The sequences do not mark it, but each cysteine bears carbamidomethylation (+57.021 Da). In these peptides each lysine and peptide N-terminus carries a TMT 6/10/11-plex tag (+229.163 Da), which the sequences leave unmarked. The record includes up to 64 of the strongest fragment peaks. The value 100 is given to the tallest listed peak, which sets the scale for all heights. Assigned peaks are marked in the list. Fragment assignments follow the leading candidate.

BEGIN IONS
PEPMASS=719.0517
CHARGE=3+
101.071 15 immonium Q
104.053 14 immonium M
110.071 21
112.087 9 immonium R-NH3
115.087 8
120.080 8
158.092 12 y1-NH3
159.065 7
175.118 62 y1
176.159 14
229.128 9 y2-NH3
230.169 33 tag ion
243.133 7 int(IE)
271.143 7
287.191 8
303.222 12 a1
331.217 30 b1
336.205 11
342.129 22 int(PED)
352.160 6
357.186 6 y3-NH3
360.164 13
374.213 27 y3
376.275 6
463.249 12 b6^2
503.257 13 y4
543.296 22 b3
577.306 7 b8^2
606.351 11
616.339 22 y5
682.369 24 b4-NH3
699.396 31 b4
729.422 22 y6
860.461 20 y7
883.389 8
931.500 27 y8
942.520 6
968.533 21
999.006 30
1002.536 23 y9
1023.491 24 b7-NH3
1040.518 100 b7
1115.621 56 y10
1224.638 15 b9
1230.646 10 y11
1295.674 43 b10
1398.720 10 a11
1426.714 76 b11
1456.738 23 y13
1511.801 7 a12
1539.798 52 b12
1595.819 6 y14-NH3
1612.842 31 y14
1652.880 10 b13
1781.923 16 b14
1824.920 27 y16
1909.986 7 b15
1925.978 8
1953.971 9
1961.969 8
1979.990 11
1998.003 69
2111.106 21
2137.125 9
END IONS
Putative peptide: TPDRPEDLAAMIIEQAR
ID confidence: 0.99
Monoisotopic mass: 2154.1306 Da; Precursor error: +1.2 ppm; Backbone bonds with an ion: 14 of 16; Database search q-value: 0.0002; Source protein: Cilia- and flagella-associated protein 46 (NEMVEDRAFT_v1g81501, A7RGW4); Taxon: Nematostella vectensis; Measured neutral mass: 2154.133 Da; Stretches of unproven order: P2-D3, P5-E6

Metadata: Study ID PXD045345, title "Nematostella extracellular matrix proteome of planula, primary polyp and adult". Sample species: Nematostella vectensis. The sample: material: decellularized mesoglea (extracellular matrix). Proteolysis: trypsin. The instrument in this experiment was Q Exactive.